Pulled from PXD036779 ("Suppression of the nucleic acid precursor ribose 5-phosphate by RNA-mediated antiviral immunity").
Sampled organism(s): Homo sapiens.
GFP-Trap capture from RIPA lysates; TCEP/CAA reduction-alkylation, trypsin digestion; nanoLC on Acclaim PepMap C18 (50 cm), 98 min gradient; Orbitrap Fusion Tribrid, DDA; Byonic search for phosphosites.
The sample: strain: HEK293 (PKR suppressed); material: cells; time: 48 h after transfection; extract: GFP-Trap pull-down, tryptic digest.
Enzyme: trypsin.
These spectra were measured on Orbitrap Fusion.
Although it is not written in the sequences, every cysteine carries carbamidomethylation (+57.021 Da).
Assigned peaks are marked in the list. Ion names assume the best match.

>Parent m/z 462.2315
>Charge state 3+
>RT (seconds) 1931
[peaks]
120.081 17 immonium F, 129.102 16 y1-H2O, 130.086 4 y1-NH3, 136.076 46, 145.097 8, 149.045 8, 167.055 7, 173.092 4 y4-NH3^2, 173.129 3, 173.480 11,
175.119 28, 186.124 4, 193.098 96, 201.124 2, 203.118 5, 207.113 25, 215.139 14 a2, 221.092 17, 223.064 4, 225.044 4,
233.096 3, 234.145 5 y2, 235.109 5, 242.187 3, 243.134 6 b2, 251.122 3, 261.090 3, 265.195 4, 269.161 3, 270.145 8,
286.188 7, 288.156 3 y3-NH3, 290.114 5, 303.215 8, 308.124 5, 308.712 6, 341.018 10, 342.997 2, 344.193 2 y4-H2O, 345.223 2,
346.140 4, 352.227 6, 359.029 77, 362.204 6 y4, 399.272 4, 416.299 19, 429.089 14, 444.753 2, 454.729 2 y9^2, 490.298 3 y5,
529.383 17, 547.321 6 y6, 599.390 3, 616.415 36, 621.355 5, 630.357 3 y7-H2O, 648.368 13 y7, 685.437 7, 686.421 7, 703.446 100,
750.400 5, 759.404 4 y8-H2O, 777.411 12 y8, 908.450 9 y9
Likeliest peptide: LESFMETGKGASK
Conf.: 90%
Mods: none
Precursor mass error: +1.6 ppm
Intensity explained: 17%
Backbone bonds with an ion: 8 of 12
Protein match: Interferon-inducible double-stranded RNA-dependent protein kinase activator A (PRKRA, O75569)
Residues: 165-177
Organism: Homo sapiens
Neutral mass: 1383.673 Da